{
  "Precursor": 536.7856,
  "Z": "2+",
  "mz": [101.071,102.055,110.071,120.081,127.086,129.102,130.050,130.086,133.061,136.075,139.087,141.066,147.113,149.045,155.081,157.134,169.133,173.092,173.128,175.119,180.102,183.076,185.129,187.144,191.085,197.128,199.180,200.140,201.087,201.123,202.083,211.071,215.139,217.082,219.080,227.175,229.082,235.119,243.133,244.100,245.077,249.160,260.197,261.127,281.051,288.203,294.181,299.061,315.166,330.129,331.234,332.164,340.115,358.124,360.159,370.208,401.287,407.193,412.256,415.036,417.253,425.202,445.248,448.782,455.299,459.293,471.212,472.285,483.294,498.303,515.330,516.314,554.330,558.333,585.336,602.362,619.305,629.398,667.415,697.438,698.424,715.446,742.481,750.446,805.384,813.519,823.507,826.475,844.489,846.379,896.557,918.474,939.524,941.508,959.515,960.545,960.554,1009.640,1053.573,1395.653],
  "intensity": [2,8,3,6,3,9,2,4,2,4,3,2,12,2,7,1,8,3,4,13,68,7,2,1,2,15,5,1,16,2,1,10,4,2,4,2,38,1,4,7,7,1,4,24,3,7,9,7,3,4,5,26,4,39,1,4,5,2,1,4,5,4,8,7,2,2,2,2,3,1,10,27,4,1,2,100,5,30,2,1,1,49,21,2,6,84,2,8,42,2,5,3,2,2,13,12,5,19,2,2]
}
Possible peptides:
1. (+42.01)-ADEISNIIR | 80%
Assigned peaks: 102.055: imm(E); 175.119: y(1); 201.087: a(2); 211.071: b(2)-H2O; 229.082: b(2); 288.203: y(2); 315.166: int. ISN; 330.129: a(3); 340.115: b(3)-H2O; 358.124: b(3); 401.287: y(3); 471.212: b(4); 498.303: y(4)-NH3; 515.330: y(4); 585.336: y(5)-NH3; 602.362: y(5); 697.438: y(6)-H2O; 698.424: y(6)-NH3; 715.446: y(6); 826.475: y(7)-H2O; 844.489: y(7); 941.508: y(8)-H2O; 959.515: y(8)

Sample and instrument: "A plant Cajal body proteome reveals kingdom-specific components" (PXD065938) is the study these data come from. Sample from Nicotiana benthamiana. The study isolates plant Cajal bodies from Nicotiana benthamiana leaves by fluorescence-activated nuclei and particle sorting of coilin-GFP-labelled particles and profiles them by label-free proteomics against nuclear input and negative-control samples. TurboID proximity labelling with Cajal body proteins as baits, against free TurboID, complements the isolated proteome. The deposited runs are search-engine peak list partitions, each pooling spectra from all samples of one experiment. Formaldehyde-fixed leaves; FANS then FAPS of CoilinA-GFP particles, ultracentrifugation; or TurboID biotin labelling with streptavidin enrichment. SDS-PAGE in-gel digestion, C18 StageTips; nanoLC-MS/MS on Exploris 480 (top20 HCD) or Q Exactive HF (top7). Sample details: material: leaf nuclear fractions and isolated Cajal bodies; extract: fluorescence-activated sorted nuclei and particles, crosslink reversed; method: label-free, Orbitrap Exploris 480, top20 HCD; pooled peak list. Cleavage enzyme: trypsin. Fragments with a clear isotope pattern were recalculated as singly charged ions.